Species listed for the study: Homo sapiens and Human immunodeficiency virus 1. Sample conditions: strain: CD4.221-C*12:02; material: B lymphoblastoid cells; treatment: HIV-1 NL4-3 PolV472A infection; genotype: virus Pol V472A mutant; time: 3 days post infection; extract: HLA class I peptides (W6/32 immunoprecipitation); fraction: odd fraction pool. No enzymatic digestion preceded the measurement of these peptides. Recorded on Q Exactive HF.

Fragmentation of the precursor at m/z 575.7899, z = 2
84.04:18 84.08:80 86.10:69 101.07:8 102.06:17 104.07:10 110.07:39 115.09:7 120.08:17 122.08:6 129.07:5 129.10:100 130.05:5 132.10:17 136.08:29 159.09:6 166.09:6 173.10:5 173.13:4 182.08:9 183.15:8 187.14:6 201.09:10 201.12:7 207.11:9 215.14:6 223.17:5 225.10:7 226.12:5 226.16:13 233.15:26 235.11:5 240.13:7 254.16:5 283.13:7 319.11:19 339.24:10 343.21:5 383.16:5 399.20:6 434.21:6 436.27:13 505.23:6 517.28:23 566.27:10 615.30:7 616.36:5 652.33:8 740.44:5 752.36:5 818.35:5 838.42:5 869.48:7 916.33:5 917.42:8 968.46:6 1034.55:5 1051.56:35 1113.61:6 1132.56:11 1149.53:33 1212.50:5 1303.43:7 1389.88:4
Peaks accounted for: y1 (166.09); y6 (652.33); y2-H2O (235.11); b4-NH3 (383.16); b8-H2O (752.36); b10-NH3 (968.46); a1 (101.07); imm(E-H2O) (84.04); imm(K-NH3) (84.08); imm(E) (102.06); imm(F) (120.08)
Match: QAAEVAAEKSF
Assignment confidence: low
Not ruled out: none